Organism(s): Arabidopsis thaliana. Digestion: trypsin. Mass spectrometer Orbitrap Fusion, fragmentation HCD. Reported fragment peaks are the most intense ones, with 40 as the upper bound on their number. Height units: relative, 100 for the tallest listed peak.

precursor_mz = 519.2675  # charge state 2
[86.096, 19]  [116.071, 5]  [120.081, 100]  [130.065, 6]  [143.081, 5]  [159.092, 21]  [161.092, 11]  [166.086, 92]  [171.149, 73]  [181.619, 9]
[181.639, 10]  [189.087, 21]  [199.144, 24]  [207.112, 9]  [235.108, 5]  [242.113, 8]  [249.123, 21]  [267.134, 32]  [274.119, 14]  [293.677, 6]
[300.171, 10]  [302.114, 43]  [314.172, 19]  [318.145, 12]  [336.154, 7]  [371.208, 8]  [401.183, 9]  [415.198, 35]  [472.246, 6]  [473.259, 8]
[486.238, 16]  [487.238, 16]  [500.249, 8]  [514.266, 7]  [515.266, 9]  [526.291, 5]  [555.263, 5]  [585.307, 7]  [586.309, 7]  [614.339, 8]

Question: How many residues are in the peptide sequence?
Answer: The peptide has 9 residues.

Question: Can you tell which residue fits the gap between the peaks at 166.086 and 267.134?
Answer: Taking the difference yields 101.048, in agreement with threonine (T), residue mass 101.048.

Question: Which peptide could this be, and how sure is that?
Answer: VVDWLASTF - 0.99

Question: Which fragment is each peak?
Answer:
imm. F	120.081
y1	166.086
a2	171.149
int DW	302.114
int DWL	415.198
y2	267.134
b2	199.144
imm. W	159.092
int ST	189.087
y2-H2O	249.123
imm. L/I	86.096
b3	314.172
int DWLA	486.238
int DW-CO	274.119
int ST-CO	161.092
int WL	300.171
int VDW	401.183
int WLA	371.208
b4	500.249
int VDWL	514.266
y3-H2O	336.154

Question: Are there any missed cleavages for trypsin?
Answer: It has none.

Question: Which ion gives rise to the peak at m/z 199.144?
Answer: The m/z 199.144 peak is b2, meaning the first 2 residues (VV), charge 1+.

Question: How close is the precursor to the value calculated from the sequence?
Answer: Calculated m/z 519.2687 implies an error of -2.4 ppm.

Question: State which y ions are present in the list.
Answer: y1 and y2.